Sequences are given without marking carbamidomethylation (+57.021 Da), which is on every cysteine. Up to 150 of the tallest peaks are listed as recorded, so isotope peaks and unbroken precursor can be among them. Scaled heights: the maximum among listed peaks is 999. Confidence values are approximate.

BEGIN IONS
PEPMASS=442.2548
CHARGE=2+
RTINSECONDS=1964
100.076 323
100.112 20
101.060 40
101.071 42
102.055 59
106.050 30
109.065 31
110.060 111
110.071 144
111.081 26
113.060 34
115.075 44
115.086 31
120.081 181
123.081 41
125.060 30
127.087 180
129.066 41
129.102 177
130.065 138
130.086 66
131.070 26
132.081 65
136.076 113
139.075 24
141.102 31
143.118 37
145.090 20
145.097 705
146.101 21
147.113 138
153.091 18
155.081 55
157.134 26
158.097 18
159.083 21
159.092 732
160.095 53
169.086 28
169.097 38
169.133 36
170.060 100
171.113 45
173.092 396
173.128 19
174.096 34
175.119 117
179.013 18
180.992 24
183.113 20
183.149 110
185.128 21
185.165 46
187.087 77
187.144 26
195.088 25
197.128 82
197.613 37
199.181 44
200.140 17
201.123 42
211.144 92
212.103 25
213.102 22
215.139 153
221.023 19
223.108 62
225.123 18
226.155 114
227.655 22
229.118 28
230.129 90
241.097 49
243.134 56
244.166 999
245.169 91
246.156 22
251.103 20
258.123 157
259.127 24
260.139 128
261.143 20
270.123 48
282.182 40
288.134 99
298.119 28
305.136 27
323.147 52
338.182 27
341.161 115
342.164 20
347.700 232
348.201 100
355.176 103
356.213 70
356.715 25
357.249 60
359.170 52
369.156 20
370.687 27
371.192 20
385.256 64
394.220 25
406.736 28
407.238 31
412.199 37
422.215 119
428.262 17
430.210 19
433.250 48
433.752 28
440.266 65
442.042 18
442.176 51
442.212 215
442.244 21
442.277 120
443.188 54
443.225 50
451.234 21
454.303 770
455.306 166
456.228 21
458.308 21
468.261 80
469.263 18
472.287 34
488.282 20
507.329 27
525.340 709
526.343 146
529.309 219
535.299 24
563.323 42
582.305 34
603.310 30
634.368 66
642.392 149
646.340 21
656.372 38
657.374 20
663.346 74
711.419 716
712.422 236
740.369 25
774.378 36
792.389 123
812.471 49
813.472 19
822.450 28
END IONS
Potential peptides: {"ATWAPLPK": "high"}
PTMs: none | Formula: C43H66N10O10 | Theoretical neutral mass: 882.4963 Da | Error: -1.5 ppm | Explained intensity: 61% | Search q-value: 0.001 | Observed mass: 882.495 Da | Cleavage: one end was not made by the enzyme | Order not shown by the fragments: none
Ion assignments:
m/z 147.11: y1 +K
m/z 244.17: y2 +P
m/z 357.25: y3 +L
m/z 454.30: y4 +P
m/z 227.66: y4++
m/z 525.34: y5 +A
m/z 711.42: y6 +W
m/z 356.21: y6++
m/z 812.47: y7 +T
m/z 406.74: y7++
m/z 173.09: b2 +AT
m/z 359.17: b3 +W
m/z 430.21: b4 +A
m/z 129.10: y1-H2O
m/z 130.09: y1-NH3
m/z 226.16: y2-H2O
m/z 347.70: y6-NH3++
m/z 155.08: b2-H2O
m/z 341.16: b3-H2O
m/z 412.20: b4-H2O
m/z 145.10: a2
m/z 433.25: precursor-H2O++
m/z 141.10: int. AP-CO
m/z 169.10: int. AP
m/z 183.15: int. PL-CO
m/z 211.14: int. PL
m/z 230.13: int. WA-CO
m/z 258.12: int. WA
m/z 260.14: int. TW-CO
m/z 270.12: int. TW-H2O
m/z 282.18: int. APL
m/z 288.13: int. TW
m/z 355.18: int. WAP
m/z 456.23: int. TWAP
m/z 468.26: int. WAPL
m/z 159.09: Imm-W
m/z 146.10: a2 isotope
m/z 160.10: Imm-W isotope
m/z 174.10: b2 isotope
m/z 245.17: y2 isotope
m/z 259.13: int. WA isotope
m/z 261.14: int. TW-CO isotope
m/z 342.16: b3-H2O isotope
m/z 348.20: y6-NH3++ isotope
m/z 356.72: y6++ isotope
m/z 433.75: precursor-H2O++ isotope
m/z 455.31: y4 isotope
m/z 469.26: int. WAPL isotope
m/z 526.34: y5 isotope
m/z 712.42: y6 isotope
m/z 813.47: y7 isotope

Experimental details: Digest: trypsin. Recorded with HCD fragmentation (instrument: Orbitrap Exploris 480).